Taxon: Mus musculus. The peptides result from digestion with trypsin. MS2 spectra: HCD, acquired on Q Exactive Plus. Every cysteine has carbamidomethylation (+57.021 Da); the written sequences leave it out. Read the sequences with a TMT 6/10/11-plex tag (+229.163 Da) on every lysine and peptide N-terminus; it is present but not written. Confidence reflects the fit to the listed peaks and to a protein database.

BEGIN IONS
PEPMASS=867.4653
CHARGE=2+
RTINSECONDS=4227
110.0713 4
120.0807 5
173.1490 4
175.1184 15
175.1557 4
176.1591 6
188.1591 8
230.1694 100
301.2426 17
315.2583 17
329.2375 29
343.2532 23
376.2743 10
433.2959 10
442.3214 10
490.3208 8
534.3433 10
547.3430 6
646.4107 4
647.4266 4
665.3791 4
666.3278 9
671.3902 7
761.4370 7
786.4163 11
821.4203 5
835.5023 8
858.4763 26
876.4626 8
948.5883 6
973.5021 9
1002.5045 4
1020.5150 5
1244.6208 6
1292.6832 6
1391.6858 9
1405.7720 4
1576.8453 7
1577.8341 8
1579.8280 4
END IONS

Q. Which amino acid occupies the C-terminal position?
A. R, arginine.

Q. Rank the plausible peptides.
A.
  LFGVDDGSLQQVAR	secure, 99%

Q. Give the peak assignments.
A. Imm-F (120.0807); y1 (175.1184); intact tag (230.1694); a1 (315.2583); b1 (343.2532); b2 (490.3208); b3 (547.3430); b4 (646.4107); b5 (761.4370); y8 (858.4763); b6 (876.4626); y9 (973.5021); b8-H2O (1002.5045); b8 (1020.5150); y12 (1244.6208); y13 (1391.6858)

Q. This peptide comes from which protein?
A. Immunity-related GTPase family M protein 3 (Igtp, Q9DCE9), residues 321 to 334.